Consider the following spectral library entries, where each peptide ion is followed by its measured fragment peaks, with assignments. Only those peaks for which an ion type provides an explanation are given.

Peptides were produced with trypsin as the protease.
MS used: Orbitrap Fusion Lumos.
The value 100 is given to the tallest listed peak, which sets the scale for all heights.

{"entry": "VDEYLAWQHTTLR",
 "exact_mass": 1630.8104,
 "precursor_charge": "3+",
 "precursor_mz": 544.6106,
 "mz_values": [1532.7496, 1288.6797, 1125.6144, 1012.5316, 941.4952, 924.4684, 755.4137, 737.4026, 627.3555, 609.3492, 521.2265, 490.2976, 408.1399, 406.1979, 389.2515, 388.1880, 369.6983, 369.2042, 348.1912, 344.1452, 315.1455, 293.1129, 288.2025, 277.1535, 265.1178, 258.1245, 249.1587, 245.0763, 239.1142, 230.1282, 217.0820, 215.1022, 187.1075, 175.1189, 159.0916, 136.0756, 110.0713, 102.0546, 101.0706],
 "intensity_values": [15, 17, 33, 100, 75, 9, 49, 4, 57, 5, 4, 21, 25, 4, 7, 9, 6, 6, 4, 9, 7, 10, 6, 9, 12, 7, 9, 23, 4, 4, 8, 30, 20, 14, 15, 21, 8, 4, 4],
 "ann": ["y12", "y10", "y9", "y8", "y7", "y7-NH3", "y6", "y6-H2O", "y5", "y5-H2O", "DEYL internal", "y4", "DEY internal", "EYL internal", "y3", "EYL-H2O internal", "y6-NH3^2", "y6-H2O^2", "YLA internal", "b3", "WQ internal", "EY internal", "y2", "YL internal", "EY-CO internal", "AW internal", "YL-CO internal", "DE internal", "HT internal", "AW-CO internal", "DE-CO internal", "b2", "a2", "y1", "immonium W", "immonium Y", "immonium H", "immonium E", "immonium Q"]}
Certainty: 99%

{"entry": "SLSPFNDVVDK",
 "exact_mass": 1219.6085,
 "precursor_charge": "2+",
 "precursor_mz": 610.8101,
 "mz_values": [1020.4971, 1002.4833, 933.4656, 836.4123, 689.3455, 575.3011, 573.2647, 474.1978, 460.2754, 361.2082, 359.1716, 329.1452, 288.1574, 262.1390, 245.1304, 244.1288, 217.1331, 201.1230, 185.0919, 173.1282, 157.0970, 147.1127, 130.0861, 129.1021, 120.0806],
 "intensity_values": [46, 6, 100, 35, 25, 7, 11, 14, 6, 6, 3, 4, 8, 11, 4, 4, 9, 35, 7, 67, 11, 14, 7, 18, 7],
 "ann": ["y9", "y9-H2O", "y8", "y7", "y6", "y5", "PFNDV internal", "PFND internal", "y4", "y3", "PFN internal", "NDV internal", "b3", "y2", "PF internal", "y2-H2O", "PF-CO internal", "b2", "SP internal", "a2", "SP-CO internal", "y1", "y1-NH3", "y1-H2O", "immonium F"]}
Certainty: 99%

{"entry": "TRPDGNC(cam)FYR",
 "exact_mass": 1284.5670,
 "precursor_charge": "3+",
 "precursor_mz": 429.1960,
 "mz_values": [645.2780, 641.2990, 623.2883, 613.3052, 527.2562, 485.2498, 470.2346, 468.2264, 384.1480, 338.1817, 321.1545, 258.1559, 241.1288, 213.0865, 175.1186, 158.0922, 136.0754, 133.0428, 120.0806],
 "intensity_values": [17, 29, 4, 6, 25, 44, 24, 4, 7, 100, 18, 25, 38, 6, 55, 11, 25, 22, 85],
 "ann": ["y4", "b6", "b6-H2O", "a6", "b5", "y3", "b4", "y3-NH3", "PDGN internal", "y2", "b6^2", "b2", "b2-NH3", "PD internal", "y1", "y1-NH3", "immonium Y", "immonium C(cam)", "immonium F"]}
Certainty: 99%

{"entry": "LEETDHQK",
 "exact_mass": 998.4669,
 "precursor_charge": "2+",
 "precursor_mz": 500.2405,
 "mz_values": [886.3881, 868.3767, 757.3463, 740.3151, 739.3358, 725.3055, 697.3169, 628.3035, 610.2923, 527.2563, 509.2481, 483.1827, 482.1953, 412.2296, 394.2173, 381.1510, 372.1753, 354.1382, 275.1707, 266.1246, 259.0920, 258.1439, 257.1602, 253.0922, 243.1335, 241.0817, 231.0972, 215.1386, 213.0865, 147.1127, 130.0862, 129.1021, 110.0711, 102.0549],
 "intensity_values": [72, 56, 95, 15, 42, 2, 2, 37, 5, 13, 2, 13, 10, 37, 2, 4, 3, 5, 13, 10, 4, 15, 8, 4, 48, 4, 3, 100, 3, 7, 4, 7, 11, 10],
 "ann": ["y7", "y7-H2O", "y6", "y6-NH3", "y6-H2O", "b6", "a6", "y5", "y5-H2O", "y4", "y4-H2O", "ETDH internal", "TDHQ internal", "y3", "y3-H2O", "DHQ internal", "b3", "TDH internal", "y2", "HQ internal", "EE internal", "y2-NH3", "y2-H2O", "DH internal", "b2", "EE-H2O internal", "ET internal", "a2", "ET-H2O internal", "y1", "y1-NH3", "y1-H2O", "immonium H", "immonium E"]}
Certainty: 99%

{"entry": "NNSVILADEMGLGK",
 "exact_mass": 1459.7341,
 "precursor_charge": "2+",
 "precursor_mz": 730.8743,
 "mz_values": [1232.6539, 1145.6227, 1046.5527, 933.4694, 915.4561, 820.3842, 749.3487, 634.3212, 616.3110, 528.2758, 505.2792, 433.1360, 429.2003, 415.1905, 398.1686, 397.1817, 374.2389, 317.2179, 316.1241, 301.1490, 299.0988, 298.1140, 283.1409, 229.0927, 227.1753, 212.0662, 204.1340, 201.0981, 199.1803, 186.1234, 147.1128, 129.1021],
 "intensity_values": [12, 26, 95, 90, 6, 67, 30, 26, 7, 7, 27, 5, 4, 15, 13, 40, 44, 11, 38, 6, 13, 100, 5, 75, 8, 29, 22, 7, 6, 5, 7, 7],
 "ann": ["y12", "y11", "y10", "y9", "y9-H2O", "y8", "y7", "y6", "y6-H2O", "b5", "y5", "DEMG internal", "LADE internal", "b4", "b4-NH3", "b4-H2O", "y4", "y3", "b3", "NSV internal", "b3-NH3", "b3-H2O", "NSV-H2O internal", "b2", "IL internal", "b2-NH3", "y2", "a2", "IL-CO internal", "y2-H2O", "y1", "y1-H2O"]}
Certainty: 99%